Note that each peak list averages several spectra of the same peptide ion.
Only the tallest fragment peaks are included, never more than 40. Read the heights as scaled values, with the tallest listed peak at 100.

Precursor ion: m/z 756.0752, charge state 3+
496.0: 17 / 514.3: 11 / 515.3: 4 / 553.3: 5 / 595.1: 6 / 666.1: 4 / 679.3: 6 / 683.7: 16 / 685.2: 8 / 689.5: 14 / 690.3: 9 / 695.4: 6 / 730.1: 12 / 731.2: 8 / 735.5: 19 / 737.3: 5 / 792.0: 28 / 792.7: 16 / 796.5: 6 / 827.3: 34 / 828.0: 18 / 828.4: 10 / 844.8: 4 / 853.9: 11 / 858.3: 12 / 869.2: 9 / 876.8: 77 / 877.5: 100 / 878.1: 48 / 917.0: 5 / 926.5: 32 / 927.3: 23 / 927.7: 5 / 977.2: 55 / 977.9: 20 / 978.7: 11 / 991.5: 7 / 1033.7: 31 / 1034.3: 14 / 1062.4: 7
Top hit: AEITVVAINELADAAGM(ox)AHLLK 90%
Theoretical neutral mass: 2265.2039 Da; Explained intensity: 42%; Backbone bonds with an ion: 7 of 21; From protein: D-erythrose-4-phosphate dehydrogenase (epd, P0A9B6); Residues whose order the peaks leave open: A1-E2, N9-K22
Assignments:
496.0: 17 "n/a" / 514.3: 11 "b5" / 515.3: 4 "b5 M+1" / 553.3: 5 "n/a" / 595.1: 6 "n/a" / 666.1: 4 "n/a" / 679.3: 6 "n/a" / 683.7: 16 "n/a" / 685.2: 8 "n/a" / 689.5: 14 "y20^3" / 690.3: 9 "n/a" / 695.4: 6 "n/a" / 730.1: 12 "n/a" / 731.2: 8 "n/a" / 735.5: 19 "y14^2" / 737.3: 5 "n/a" / 792.0: 28 "y15^2" / 792.7: 16 "n/a" / 796.5: 6 "n/a" / 827.3: 34 "y16^2" / 828.0: 18 "n/a" / 828.4: 10 "n/a" / 844.8: 4 "n/a" / 853.9: 11 "n/a" / 858.3: 12 "n/a" / 869.2: 9 "n/a" / 876.8: 77 "y17^2" / 877.5: 100 "n/a" / 878.1: 48 "n/a" / 917.0: 5 "n/a" / 926.5: 32 "y18^2" / 927.3: 23 "n/a" / 927.7: 5 "n/a" / 977.2: 55 "y19^2" / 977.9: 20 "n/a" / 978.7: 11 "n/a" / 991.5: 7 "n/a" / 1033.7: 31 "y20^2" / 1034.3: 14 "n/a" / 1062.4: 7 "n/a"

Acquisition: The sample material stems from Escherichia coli. Fragmentation mode: CID. The fragment scans are low resolution (about ±0.5 m/z).